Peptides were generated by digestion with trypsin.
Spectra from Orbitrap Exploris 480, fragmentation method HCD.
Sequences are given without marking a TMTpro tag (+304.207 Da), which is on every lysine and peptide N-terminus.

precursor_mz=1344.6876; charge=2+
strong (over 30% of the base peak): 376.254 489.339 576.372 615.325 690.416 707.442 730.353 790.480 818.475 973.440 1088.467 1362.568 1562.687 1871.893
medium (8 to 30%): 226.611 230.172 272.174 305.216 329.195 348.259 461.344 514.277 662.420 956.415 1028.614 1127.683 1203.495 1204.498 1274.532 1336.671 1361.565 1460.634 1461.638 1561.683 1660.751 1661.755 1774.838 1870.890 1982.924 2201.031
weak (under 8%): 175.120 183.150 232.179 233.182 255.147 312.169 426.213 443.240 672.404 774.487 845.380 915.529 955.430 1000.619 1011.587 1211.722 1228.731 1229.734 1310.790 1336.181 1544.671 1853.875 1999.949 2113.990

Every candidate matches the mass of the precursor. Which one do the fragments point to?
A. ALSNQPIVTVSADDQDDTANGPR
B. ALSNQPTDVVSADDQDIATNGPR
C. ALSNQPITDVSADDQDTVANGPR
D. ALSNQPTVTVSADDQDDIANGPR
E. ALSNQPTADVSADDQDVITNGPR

(A)
Series b and y, matched ions: 26 for A, 12 for B, 14 for C, 12 for D and 11 for E.

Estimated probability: 99%
Peaks accounted for: 175.120 (y1); 272.174 (y2); 329.195 (y3); 443.240 (y4); 514.277 (y5); 615.325 (y6); 730.353 (y7); 845.380 (y8); 973.440 (y9); 1088.467 (y10); 1203.495 (y11); 1274.532 (y12); 1361.565 (y13); 1460.634 (y14); 1561.683 (y15); 1660.751 (y16); 1870.890 (y18); 376.254 (b1); 489.339 (b2); 576.372 (b3); 690.416 (b4); 818.475 (b5); 915.529 (b6); 1028.614 (b7); 1127.683 (b8); 1228.731 (b9); 255.147 (y2-17); 312.169 (y3-17); 426.213 (y4-17); 955.430 (y9-18); 956.415 (y9-17); 1853.875 (y18-17); 672.404 (b4-18); 1011.587 (b7-17); 348.259 (a1); 461.344 (a2); 662.420 (a4); 790.480 (a5); 1000.619 (a7); 1336.181 (parent-17^2); 305.216 (whole tag); 1204.498 (y11 M+1); 1229.734 (b9 M+1); 1336.671 (parent-17^2 M+1); 1362.568 (y13 M+1); 1461.638 (y14 M+1); 1562.687 (y15 M+1); 1661.755 (y16 M+1)